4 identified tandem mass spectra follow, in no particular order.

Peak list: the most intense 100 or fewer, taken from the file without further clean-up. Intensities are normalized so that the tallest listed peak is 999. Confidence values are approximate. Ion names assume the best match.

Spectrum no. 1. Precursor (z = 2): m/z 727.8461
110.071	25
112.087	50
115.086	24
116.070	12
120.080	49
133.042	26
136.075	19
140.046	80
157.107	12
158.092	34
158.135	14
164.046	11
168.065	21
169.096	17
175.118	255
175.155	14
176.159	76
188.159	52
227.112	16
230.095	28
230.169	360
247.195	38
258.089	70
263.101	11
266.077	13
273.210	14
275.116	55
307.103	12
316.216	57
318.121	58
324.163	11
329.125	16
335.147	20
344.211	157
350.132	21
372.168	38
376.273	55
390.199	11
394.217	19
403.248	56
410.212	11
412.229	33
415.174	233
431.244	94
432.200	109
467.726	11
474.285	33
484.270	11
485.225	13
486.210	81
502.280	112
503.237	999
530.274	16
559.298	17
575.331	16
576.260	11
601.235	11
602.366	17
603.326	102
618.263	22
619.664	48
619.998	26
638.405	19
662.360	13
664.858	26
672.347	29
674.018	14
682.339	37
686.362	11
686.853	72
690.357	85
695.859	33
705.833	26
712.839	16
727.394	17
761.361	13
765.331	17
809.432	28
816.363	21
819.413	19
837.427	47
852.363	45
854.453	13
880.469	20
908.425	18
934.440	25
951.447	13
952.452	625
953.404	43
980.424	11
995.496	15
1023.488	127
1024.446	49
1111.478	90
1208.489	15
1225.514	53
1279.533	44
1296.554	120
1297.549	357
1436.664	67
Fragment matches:
175.118  y1
335.147  y2
432.200  y3
503.237  y4
618.263  y5
765.331  y6
852.363  y7
953.404  y8
1024.446  y9
1111.478  y10
344.211  b1
431.244  b2
502.280  b3
603.326  b4
690.357  b5
837.427  b6
952.452  b7
1023.488  b8
157.107  y1-18
158.092  y1-17
318.121  y2-17
415.174  y3-17
485.225  y4-18
486.210  y4-17
601.235  y5-17
484.270  b3-18
672.347  b5-18
819.413  b6-18
934.440  b7-18
316.216  a1
403.248  a2
474.285  a3
575.331  a4
662.360  a5
809.432  a6
995.496  a8
169.096  int(AP)
230.095  int(PC(+57.02)-28)
258.089  int(PC(+57.02))
263.101  int(FD)
329.125  int(APC(+57.02))
350.132  int(SFD)
112.087  immonium R-17
120.080  immonium F
133.042  immonium C(cam)
230.169  cleaved tag
Interpretation: (+229.16)-NSATSFDAPC(+57.02)R [very high]
Measured neutral mass: 1453.678 Da

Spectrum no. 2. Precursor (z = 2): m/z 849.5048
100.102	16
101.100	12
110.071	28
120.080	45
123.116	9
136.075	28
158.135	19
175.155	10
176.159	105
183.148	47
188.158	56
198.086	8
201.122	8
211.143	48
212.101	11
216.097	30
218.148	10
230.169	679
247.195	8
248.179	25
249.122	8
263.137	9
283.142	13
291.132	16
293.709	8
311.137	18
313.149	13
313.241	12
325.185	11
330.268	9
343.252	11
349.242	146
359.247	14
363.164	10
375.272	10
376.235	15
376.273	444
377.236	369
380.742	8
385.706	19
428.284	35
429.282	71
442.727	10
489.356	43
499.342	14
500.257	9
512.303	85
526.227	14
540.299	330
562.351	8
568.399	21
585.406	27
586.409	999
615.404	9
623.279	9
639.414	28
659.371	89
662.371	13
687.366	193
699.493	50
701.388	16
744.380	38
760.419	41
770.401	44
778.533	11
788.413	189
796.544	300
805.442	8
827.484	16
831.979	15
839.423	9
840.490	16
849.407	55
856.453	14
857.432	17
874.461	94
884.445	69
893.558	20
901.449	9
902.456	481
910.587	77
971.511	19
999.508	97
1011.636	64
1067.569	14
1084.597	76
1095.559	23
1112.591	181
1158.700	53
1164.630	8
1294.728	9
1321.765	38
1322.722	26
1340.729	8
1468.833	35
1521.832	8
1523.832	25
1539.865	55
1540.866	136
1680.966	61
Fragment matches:
376.273  y1
489.356  y2
586.409  y3
699.493  y4
796.544  y5
910.587  y6
1011.636  y7
1158.700  y8
1321.765  y9
377.236  b1
540.299  b2
687.366  b3
788.413  b4
902.456  b5
999.508  b6
1112.591  b7
1322.722  b9
359.247  y1-17
568.399  y3-18
893.558  y6-17
770.401  b4-18
884.445  b5-18
1095.559  b7-17
349.242  a1
512.303  a2
659.371  a3
760.419  a4
874.461  a5
971.511  a6
1084.597  a7
1294.728  a9
840.490  precursor-18^2+
183.148  int(PL-28)
198.086  int(TN-18)
211.143  int(PL)
212.101  int(NP)
216.097  int(TN)
249.122  int(FT)
283.142  int(YF-28)
311.137  int(YF)
313.149  int(TNP)
325.185  int(NPL)
363.164  int(FTN)
526.227  int(YFTN)
120.080  immonium F
136.075  immonium Y
230.169  cleaved tag
Interpretation: (+229.16)-FYFTNPLPIK(+229.16) [very high]
Measured neutral mass: 1696.995 Da

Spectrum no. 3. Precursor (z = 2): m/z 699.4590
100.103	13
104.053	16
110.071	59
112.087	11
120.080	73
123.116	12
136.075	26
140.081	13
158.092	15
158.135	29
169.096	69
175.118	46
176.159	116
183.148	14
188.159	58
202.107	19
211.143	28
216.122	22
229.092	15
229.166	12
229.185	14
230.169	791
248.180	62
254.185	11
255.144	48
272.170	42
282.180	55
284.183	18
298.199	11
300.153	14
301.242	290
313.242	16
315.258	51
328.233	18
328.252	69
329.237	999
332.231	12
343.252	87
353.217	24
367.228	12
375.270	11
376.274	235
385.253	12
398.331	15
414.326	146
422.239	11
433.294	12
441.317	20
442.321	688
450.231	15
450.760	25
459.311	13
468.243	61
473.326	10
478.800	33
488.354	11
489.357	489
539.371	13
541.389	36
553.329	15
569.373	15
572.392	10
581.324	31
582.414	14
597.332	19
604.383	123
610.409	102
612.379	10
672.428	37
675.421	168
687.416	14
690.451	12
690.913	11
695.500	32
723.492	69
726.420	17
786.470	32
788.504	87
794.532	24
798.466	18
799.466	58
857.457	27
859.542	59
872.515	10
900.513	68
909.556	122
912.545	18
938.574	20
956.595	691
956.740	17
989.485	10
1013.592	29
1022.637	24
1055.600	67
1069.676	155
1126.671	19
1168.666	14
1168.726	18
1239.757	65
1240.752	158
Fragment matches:
376.274  y1
489.357  y2
604.383  y3
675.421  y4
788.504  y5
859.542  y6
956.595  y7
478.800  y7^2+
1069.676  y8
329.237  b1
442.321  b2
539.371  b3
610.409  b4
723.492  b5
794.532  b6
909.556  b7
1022.637  b8
938.574  y7-18
301.242  a1
414.326  a2
582.414  a4
695.500  a5
690.451  precursor-18^2+
169.096  int(PA)
183.148  int(IP-28)
211.143  int(IP)
282.180  int(IPA)
300.153  int(IAD)
353.217  int(PAIA)
468.243  int(PAIAD)
581.324  int(PAIADL)
230.169  cleaved tag
Interpretation: (+229.16)-VIPAIADLK(+229.16) [very high]
Measured neutral mass: 1396.903 Da

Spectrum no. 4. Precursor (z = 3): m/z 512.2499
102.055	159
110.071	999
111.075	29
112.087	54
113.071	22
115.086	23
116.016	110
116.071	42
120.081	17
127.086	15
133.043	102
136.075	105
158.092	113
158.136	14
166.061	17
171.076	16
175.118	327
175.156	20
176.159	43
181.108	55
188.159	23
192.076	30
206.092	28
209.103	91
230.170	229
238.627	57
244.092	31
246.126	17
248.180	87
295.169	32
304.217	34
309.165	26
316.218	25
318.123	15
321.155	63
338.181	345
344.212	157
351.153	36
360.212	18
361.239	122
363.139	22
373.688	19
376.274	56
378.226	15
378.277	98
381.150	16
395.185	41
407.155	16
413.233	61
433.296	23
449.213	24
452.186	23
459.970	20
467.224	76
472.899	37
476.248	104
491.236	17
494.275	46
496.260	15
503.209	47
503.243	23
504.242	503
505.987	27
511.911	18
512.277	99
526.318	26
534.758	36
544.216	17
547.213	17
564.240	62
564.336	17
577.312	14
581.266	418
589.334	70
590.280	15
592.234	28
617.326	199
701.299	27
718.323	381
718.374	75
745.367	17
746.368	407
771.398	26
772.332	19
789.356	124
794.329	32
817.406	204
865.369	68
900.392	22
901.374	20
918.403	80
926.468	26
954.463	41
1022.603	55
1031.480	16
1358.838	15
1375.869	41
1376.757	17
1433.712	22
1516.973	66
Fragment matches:
175.118  y1
338.181  y2
467.224  y3
581.266  y4
718.323  y5
789.356  y6
395.185  y6^2+
918.403  y7
1031.480  y8
344.212  b1
504.242  b2
617.326  b3
746.368  b4
817.406  b5
954.463  b6
534.758  b7^2+
158.092  y1-17
321.155  y2-17
449.213  y3-18
564.240  y4-17
701.299  y5-17
351.153  y5-17^2+
772.332  y6-17
900.392  y7-18
901.374  y7-17
316.218  a1
476.248  a2
589.334  a3
718.374  a4
926.468  a6
181.108  int(AH-28)
209.103  int(AH)
244.092  int(NE)
363.139  int(HNE-18)
381.150  int(HNE)
407.155  int(NEY)
452.186  int(EAHN)
544.216  int(HNEY)
102.055  immonium E
110.071  immonium H
112.087  immonium R-17
133.043  immonium C(cam)
136.075  immonium Y
230.170  cleaved tag
111.075  immonium H isotope
Interpretation: (+229.16)-NC(+57.02)LEAHNEYR [very high]
Measured neutral mass: 1533.728 Da

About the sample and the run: Sample source (organism): Nematostella vectensis. The digesting enzyme was trypsin. Which instrument? Q Exactive.